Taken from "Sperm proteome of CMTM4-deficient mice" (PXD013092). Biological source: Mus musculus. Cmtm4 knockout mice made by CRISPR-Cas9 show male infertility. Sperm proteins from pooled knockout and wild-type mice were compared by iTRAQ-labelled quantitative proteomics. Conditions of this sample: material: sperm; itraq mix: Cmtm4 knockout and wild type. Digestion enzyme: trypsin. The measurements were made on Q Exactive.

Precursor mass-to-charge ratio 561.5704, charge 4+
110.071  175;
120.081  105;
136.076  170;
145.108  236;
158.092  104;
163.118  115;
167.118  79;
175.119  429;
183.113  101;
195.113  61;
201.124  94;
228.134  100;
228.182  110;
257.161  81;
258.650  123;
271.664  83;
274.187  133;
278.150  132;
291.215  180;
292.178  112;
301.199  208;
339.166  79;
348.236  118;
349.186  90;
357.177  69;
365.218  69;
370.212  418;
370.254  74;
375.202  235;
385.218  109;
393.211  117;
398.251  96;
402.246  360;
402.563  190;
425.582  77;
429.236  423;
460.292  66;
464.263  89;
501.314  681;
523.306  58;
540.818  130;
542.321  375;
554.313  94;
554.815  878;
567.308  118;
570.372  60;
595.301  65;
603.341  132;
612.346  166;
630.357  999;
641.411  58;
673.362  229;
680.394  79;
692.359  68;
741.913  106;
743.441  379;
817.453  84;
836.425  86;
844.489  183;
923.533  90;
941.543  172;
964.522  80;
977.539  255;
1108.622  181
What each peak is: 630.357 (y5); 554.815 (b6++); 501.314 (y4); 175.119 (y1); 429.236 (b2); 370.212 (b6+++); 743.441 (y6); 542.321 (b3); 402.246 (y3); 145.108 (cleaved tag); 673.362 (b4); 402.563 (b7+++); 844.489 (y7); 1108.622 (b6); 110.071 (Imm-H); 941.543 (y8); 136.076 (Imm-Y); 612.346 (y5-H2O); 274.187 (y2); 603.341 (b7++); 567.308 (int MYK[iTRAQ4plex]); 393.211 (int PPPT); 292.178 (b1); 385.218 (y3-NH3); 741.913 (b10-H2O++); 120.081 (Imm-F); 158.092 (y1-NH3); 228.134 (int VQ); 923.533 (y8-H2O); 836.425 (b5); 271.664 (b3++); 257.161 (y2-NH3); 339.166 (int EVQ-H2O); 167.118 (int PP-CO); 680.394 (int LMYK[iTRAQ4plex]); 370.254 (int K[iTRAQ4plex]P); 357.177 (int EVQ); 195.113 (int PP)
Best hit: [iTRAQ4plex]-FHLMYK[iTRAQ4plex]PPPTIEVQVR - almost certain
Mods: an iTRAQ 4-plex tag on the N-terminus and an iTRAQ 4-plex tag on K6
Calculated mass: 2242.2540 Da
Precursor mass error: -0.7 ppm
Intensity explained: 75%
Bond coverage: 15 of 15
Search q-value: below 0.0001
Source protein: Adenylate kinase 8 (Ak8, Q32M07)
Location: 402-417
Observed mass: 2242.252 Da
Residues whose order the peaks leave open: none